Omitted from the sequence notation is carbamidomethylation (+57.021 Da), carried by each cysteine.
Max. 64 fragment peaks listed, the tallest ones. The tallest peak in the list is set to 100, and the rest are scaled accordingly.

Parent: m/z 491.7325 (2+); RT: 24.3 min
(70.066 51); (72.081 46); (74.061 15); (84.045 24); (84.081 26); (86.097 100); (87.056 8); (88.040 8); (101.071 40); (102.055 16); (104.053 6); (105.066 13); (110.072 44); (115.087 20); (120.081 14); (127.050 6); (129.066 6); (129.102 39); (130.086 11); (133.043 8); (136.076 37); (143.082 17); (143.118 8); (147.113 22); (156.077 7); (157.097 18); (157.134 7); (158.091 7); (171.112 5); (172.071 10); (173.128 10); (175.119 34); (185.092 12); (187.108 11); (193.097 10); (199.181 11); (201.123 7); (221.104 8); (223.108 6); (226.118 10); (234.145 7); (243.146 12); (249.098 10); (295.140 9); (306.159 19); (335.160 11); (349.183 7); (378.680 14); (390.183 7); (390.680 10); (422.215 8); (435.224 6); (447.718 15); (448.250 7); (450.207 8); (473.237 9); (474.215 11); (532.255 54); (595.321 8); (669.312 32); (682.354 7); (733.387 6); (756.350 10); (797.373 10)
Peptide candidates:
* GNESFVSSR [very likely]
Monoisotopic mass: 981.4516 Da
Precursor error: -1.1 ppm
Share of listed intensity explained: 18%
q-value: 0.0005
Protein: Topoisomerase I-related protein (GL50803_0016285, A8BLC1)
Species: Giardia intestinalis
Labelled peaks: 72.081 imm(V), 84.045 imm(E-18), 87.056 imm(N), 102.055 imm(E), 120.081 imm(F), 158.091 y1-17, 172.071 b2, 175.119 y1, 349.183 y3, 448.250 y4, 595.321 y5, 682.354 y6

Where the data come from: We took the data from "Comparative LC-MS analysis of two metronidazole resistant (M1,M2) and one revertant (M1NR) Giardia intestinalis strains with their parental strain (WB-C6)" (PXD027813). The sample under study is from Giardia lamblia ATCC 50803. Recorded for this sample: material: trophozoite cells; medium: TYI-S-33; strain: WB-C6; genotype: parental, metronidazole sensitive. For digestion, trypsin was used. Instrument used: Q Exactive Plus. Fragmentation used: HCD.